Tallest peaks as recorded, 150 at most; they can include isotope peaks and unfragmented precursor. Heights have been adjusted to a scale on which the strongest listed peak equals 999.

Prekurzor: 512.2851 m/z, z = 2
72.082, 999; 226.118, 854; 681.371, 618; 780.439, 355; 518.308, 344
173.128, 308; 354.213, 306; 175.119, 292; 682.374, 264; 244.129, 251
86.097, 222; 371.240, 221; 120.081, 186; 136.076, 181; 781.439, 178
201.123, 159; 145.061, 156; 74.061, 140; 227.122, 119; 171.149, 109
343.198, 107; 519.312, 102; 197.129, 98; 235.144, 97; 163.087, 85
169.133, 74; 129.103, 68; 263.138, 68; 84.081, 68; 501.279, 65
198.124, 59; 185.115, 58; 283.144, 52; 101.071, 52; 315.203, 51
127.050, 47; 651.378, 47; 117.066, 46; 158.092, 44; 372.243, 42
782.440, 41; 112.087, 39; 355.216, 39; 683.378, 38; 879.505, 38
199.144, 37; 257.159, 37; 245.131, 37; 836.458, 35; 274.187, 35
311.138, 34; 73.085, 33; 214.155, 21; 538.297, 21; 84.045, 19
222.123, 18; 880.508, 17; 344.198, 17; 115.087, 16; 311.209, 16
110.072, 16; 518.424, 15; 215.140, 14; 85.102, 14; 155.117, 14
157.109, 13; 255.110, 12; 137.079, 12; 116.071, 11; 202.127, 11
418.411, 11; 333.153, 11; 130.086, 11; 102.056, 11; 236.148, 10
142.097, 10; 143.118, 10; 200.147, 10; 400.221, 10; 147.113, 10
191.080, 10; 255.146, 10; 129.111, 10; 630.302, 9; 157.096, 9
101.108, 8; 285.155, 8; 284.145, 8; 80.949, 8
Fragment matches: 175.12 is y1 +R, 274.19 is y2 +V, 371.24 is y3 +P, 518.31 is y4 +F, 681.37 is y5 +Y, 780.44 is y6 +V, 879.51 is y7 +V, 145.06 is b1 +(+43.01)-T, 244.13 is b2 +V, 343.20 is b3 +V, 157.11 is y1-H2O, 158.09 is y1-NH3, 257.16 is y2-NH3, 354.21 is y3-NH3, 501.28 is y4-NH3, 226.12 is b2-H2O, 117.07 is a1, 315.20 is a3, 169.13 is int. PV-CO, 171.15 is int. VV-CO, 197.13 is int. PV, 199.14 is int. VV, 235.14 is int. VY-CO, 263.14 is int. VY, 283.14 is int. YF-CO, 311.14 is int. YF, 344.20 is int. FPV, 72.08 is immonium V, 74.06 is immonium T, 112.09 is immonium R-NH3, 120.08 is immonium F, 136.08 is immonium Y, 73.09 is immonium V 13C, 137.08 is immonium Y 13C, 200.15 is int. VV 13C, 227.12 is b2-H2O 13C, 236.15 is int. VY-CO 13C, 245.13 is b2 13C, 284.15 is int. YF-CO 13C, 355.22 is y3-NH3 13C, 372.24 is y3 13C, 519.31 is y4 13C, 682.37 is y5 13C, 683.38 is y5 13C2, 781.44 is y6 13C, 782.44 is y6 13C2, 880.51 is y7 13C
Candidate: (+43.01)-TVVYFPVR
Probability correct: 99%
Alternatives: none found
Mods: carbamylation on the N-terminus
Elemental formula: C49H74N12O12
Mass error: +0.7 ppm
Protein: Glutathione S-transferase P (GSTP1, P09211)
Position in protein: 5-12
Taxon: Homo sapiens

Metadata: Sample from Homo sapiens. Experimental condition: material: lung tissue; clinical group: lung squamous cell carcinoma tumor; method: label-free LC-MS/MS, Q Exactive, basic reversed-phase fractionation; fraction: bRPLC fraction 11. Fragmentation = HCD.